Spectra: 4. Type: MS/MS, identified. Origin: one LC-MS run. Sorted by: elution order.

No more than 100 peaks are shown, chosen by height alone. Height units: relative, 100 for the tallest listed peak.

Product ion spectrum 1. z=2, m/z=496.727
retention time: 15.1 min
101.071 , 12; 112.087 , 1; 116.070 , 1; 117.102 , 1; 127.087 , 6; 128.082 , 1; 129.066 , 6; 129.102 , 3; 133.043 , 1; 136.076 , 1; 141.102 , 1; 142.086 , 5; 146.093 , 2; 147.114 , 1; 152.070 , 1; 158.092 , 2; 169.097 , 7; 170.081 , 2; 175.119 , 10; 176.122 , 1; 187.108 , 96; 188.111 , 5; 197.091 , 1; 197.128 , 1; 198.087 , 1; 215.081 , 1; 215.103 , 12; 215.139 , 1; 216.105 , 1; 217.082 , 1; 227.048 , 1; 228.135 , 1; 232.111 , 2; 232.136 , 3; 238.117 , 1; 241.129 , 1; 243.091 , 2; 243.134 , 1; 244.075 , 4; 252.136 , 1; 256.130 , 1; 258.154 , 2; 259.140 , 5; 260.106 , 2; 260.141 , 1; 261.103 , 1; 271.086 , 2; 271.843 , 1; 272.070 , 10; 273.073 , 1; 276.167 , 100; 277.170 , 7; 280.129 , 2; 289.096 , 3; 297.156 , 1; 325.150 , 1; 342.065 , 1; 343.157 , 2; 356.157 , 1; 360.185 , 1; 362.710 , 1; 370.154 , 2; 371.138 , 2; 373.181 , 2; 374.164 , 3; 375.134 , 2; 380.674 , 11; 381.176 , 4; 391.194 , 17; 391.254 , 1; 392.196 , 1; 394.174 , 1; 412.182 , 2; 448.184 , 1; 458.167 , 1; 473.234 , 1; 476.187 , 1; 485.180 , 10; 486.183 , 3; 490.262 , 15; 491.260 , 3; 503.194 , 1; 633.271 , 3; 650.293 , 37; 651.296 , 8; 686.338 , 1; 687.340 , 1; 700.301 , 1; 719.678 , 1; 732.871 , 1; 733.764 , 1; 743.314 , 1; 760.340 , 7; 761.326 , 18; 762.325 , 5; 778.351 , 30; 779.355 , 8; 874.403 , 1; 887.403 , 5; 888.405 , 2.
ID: DVQC[Carbamidomethyl]VDTR
Estimated confidence: secure, 99%
Runners-up: nothing close
PTMs: carbamidomethylation on C4; Calculated monoisotopic mass: 991.4393 Da; Observed mass: 991.439 Da; Residues whose order the peaks leave open: D1-V2
Peaks accounted for: 101.071: Q immonium, 112.087: R-NH3 immonium, 133.043: C(cam) immonium, 158.092: y1-NH3, 175.119: y1, 176.122: y1+i, 187.108: a2, 188.111: a2+i, 197.091: b2-H2O, 215.103: b2, 216.105: b2+i, 217.082: internal-DT, 228.135: internal-VQ, 232.111: internal-C[Carbamidomethyl]V-CO, 258.154: y2-H2O, 259.140: y2-NH3, 260.106: internal-C[Carbamidomethyl]V, 260.141: y2-NH3+i, 261.103: internal-QC[Carbamidomethyl]-CO, 276.167: y2, 277.170: y2+i, 289.096: internal-QC[Carbamidomethyl], 325.150: b3-H2O, 343.157: b3, 373.181: y3-H2O, 374.164: y3-NH3, 375.134: internal-C[Carbamidomethyl]VD, 380.674: y6-H2O²⁺, 381.176: y6-H2O²⁺+i, 391.194: y3, 392.196: y3+i, 473.234: y4-NH3, 485.180: b4-H2O, 486.183: b4-H2O+i, 490.262: y4, 503.194: b4, 633.271: y5-NH3, 650.293: y5, 651.296: y5+i, 760.340: y6-H2O, 761.326: y6-NH3, 762.325: y6-NH3+i, 778.351: y6, 779.355: y6+i

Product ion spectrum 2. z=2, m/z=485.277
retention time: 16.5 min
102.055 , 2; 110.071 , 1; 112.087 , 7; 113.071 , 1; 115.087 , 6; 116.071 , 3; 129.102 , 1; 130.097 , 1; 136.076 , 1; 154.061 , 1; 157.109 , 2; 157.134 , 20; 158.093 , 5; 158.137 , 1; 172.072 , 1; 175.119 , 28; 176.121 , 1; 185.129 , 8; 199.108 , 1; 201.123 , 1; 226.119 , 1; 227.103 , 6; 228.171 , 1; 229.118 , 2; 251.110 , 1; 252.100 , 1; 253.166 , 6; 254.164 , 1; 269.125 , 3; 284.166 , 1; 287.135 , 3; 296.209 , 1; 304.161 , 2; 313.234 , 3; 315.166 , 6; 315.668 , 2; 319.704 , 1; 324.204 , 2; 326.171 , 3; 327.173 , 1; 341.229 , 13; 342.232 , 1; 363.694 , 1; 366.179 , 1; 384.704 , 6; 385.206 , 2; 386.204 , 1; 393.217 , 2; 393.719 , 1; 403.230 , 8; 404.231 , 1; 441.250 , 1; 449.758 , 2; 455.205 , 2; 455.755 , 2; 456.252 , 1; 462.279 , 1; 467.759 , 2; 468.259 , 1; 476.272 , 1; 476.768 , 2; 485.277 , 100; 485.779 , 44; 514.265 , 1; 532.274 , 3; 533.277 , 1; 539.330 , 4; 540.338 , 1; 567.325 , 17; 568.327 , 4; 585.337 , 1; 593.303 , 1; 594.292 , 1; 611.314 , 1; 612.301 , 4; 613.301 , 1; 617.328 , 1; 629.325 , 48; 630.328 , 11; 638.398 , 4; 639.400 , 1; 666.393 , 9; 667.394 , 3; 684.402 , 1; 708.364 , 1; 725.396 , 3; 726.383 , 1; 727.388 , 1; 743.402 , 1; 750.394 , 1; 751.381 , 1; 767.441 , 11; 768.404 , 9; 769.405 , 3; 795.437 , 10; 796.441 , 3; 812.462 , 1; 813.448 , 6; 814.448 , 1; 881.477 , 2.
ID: ALRPEVER
Estimated confidence: secure, 99%
Runners-up: nothing close
PTMs: none; Calculated monoisotopic mass: 968.5403 Da; Observed mass: 968.539 Da; Residues whose order the peaks leave open: none
Peaks accounted for: 102.055: E immonium, 112.087: R-NH3 immonium, 157.109: y1-H2O, 157.134: a2, 158.093: y1-NH3, 158.137: a2+i, 175.119: y1, 176.121: y1+i, 185.129: b2, 199.108: internal-PE-CO, 201.123: internal-EV-CO, 227.103: internal-PE, 229.118: internal-EV, 284.166: b5²⁺, 287.135: y2-NH3, 304.161: y2, 313.234: a3, 315.166: y5²⁺, 315.668: y5²⁺+i, 324.204: b3-NH3, 326.171: internal-PEV, 327.173: internal-PEV+i, 341.229: b3, 342.232: b3+i, 384.704: y6-NH3²⁺, 385.206: y6-NH3²⁺+i, 386.204: y3-NH3, 393.217: y6²⁺, 393.719: y6²⁺+i, 403.230: y3, 404.231: y3+i, 441.250: y7-NH3²⁺, 449.758: y7²⁺, 476.272: precursor-H2O²⁺, 476.768: precursor-NH3²⁺, 485.277: precursor²⁺, 485.779: precursor²⁺+i, 514.265: y4-H2O, 532.274: y4, 533.277: y4+i, 539.330: a5, 567.325: b5, 568.327: b5+i, 611.314: y5-H2O, 612.301: y5-NH3, 613.301: y5-NH3+i, 629.325: y5, 630.328: y5+i, 638.398: a6, 639.400: a6+i, 666.393: b6, 667.394: b6+i, 767.441: a7, 768.404: y6-NH3, 769.405: y6-NH3+i, 795.437: b7, 796.441: b7+i, 881.477: y7-NH3

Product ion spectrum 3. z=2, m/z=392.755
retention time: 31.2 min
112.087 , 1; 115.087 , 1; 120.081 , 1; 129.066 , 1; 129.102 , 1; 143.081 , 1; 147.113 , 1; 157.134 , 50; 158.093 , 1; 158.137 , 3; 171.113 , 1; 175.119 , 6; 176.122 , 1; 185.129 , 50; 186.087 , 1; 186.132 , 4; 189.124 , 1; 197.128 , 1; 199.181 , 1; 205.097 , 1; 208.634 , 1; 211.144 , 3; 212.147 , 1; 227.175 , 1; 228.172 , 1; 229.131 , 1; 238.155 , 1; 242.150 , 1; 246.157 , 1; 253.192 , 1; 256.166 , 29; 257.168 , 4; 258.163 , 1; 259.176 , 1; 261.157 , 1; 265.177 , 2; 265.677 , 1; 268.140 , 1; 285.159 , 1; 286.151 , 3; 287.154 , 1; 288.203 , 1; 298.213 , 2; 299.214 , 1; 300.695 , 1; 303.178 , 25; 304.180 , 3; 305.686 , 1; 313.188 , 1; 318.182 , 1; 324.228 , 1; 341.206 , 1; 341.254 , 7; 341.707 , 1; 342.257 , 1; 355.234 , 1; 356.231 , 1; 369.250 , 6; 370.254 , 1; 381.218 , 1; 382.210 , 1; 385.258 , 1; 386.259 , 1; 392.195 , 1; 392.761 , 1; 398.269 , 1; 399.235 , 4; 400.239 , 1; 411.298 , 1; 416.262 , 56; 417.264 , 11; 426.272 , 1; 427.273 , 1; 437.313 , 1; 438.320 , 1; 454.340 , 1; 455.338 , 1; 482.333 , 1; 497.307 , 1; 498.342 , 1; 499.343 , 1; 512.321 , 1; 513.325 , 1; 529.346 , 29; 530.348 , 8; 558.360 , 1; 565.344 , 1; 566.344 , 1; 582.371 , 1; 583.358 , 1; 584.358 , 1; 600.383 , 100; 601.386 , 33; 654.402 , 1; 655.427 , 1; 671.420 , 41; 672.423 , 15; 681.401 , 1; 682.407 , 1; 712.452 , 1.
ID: LAAILGAR
Estimated confidence: secure, 99%
Runners-up: nothing close
PTMs: none; Calculated monoisotopic mass: 783.4967 Da; Observed mass: 783.495 Da; Residues whose order the peaks leave open: none
Peaks accounted for: 112.087: R-NH3 immonium, 115.087: internal-AA-CO, 129.066: internal-GA, 143.081: internal-AA, 157.134: a2, 158.093: y1-NH3, 158.137: a2+i, 171.113: internal-LG, 175.119: y1, 176.122: y1+i, 185.129: b2, 186.132: b2+i, 199.181: internal-IL-CO, 208.634: y4²⁺, 227.175: internal-IL, 228.172: a3, 229.131: y2-NH3, 238.155: b3-H2O, 242.150: internal-LGA, 246.157: y2, 256.166: b3, 257.168: b3+i, 265.177: y5²⁺, 265.677: y5²⁺+i, 286.151: y3-NH3, 287.154: y3-NH3+i, 298.213: internal-AIL, 299.214: internal-AIL+i, 300.695: y6²⁺, 303.178: y3, 304.180: y3+i, 341.254: a4, 342.257: a4+i, 355.234: internal-AILG, 369.250: b4, 370.254: b4+i, 399.235: y4-NH3, 400.239: y4-NH3+i, 416.262: y4, 417.264: y4+i, 454.340: a5, 482.333: b5, 512.321: y5-NH3, 513.325: y5-NH3+i, 529.346: y5, 530.348: y5+i, 583.358: y6-NH3, 584.358: y6-NH3+i, 600.383: y6, 601.386: y6+i, 671.420: y7, 672.423: y7+i

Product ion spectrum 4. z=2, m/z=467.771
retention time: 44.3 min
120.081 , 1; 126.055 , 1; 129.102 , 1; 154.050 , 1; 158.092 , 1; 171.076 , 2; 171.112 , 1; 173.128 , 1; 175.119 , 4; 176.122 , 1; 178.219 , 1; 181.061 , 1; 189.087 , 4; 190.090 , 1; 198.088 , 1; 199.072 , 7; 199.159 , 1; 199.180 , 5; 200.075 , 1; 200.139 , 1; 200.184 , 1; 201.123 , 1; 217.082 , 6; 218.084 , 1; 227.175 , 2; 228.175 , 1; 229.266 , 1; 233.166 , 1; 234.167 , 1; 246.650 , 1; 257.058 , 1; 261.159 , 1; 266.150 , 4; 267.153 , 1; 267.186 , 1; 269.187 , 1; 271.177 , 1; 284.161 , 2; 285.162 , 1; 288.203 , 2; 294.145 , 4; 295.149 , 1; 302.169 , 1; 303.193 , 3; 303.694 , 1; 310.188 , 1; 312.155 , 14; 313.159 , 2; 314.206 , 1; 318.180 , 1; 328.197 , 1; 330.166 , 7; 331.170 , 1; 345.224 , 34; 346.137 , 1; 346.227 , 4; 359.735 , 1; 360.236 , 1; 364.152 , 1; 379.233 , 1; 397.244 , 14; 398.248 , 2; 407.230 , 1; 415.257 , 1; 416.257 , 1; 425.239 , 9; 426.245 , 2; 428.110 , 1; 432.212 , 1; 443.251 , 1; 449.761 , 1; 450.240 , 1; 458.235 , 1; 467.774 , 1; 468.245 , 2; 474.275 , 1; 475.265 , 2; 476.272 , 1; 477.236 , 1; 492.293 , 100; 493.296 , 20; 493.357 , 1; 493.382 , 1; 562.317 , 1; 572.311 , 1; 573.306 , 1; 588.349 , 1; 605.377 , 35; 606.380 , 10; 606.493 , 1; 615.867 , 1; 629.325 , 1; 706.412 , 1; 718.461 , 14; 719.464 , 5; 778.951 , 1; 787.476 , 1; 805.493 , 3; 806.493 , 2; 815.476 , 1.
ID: ESLIFGLR
Estimated confidence: secure, 99%
Runners-up: nothing close
PTMs: none; Calculated monoisotopic mass: 933.5284 Da; Observed mass: 933.527 Da; Residues whose order the peaks leave open: none
Peaks accounted for: 120.081: F immonium, 158.092: y1-NH3, 171.112: internal-GL, 173.128: internal-SL-CO, 175.119: y1, 176.122: y1+i, 189.087: a2, 190.090: a2+i, 199.072: b2-H2O, 199.180: internal-LI-CO, 200.075: b2-H2O+i, 200.184: internal-LI-CO+i, 201.123: internal-SL, 217.082: b2, 218.084: b2+i, 227.175: internal-LI, 233.166: internal-IF-CO, 234.167: internal-IF-CO+i, 246.650: y4²⁺, 261.159: internal-IF, 271.177: y2-NH3, 288.203: y2, 302.169: a3, 303.193: y5²⁺, 303.694: y5²⁺+i, 312.155: b3-H2O, 313.159: b3-H2O+i, 314.206: internal-SLI, 318.180: internal-IFG, 328.197: y3-NH3, 330.166: b3, 331.170: b3+i, 345.224: y3, 346.227: y3+i, 359.735: y6²⁺, 360.236: y6²⁺+i, 415.257: a4, 416.257: a4+i, 425.239: b4-H2O, 426.245: b4-H2O+i, 443.251: b4, 467.774: precursor²⁺, 475.265: y4-NH3, 476.272: y4-NH3+i, 492.293: y4, 493.296: y4+i, 572.311: b5-H2O, 588.349: y5-NH3, 605.377: y5, 606.380: y5+i, 629.325: b6-H2O, 718.461: y6, 719.464: y6+i, 787.476: y7-H2O, 805.493: y7, 806.493: y7+i

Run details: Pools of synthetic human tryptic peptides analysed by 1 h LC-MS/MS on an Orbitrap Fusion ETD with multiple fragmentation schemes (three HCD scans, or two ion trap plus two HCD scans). Recorded for this sample: run type: standard. The peptide ions were fragmented by HCD. The sample consists of synthetic peptides.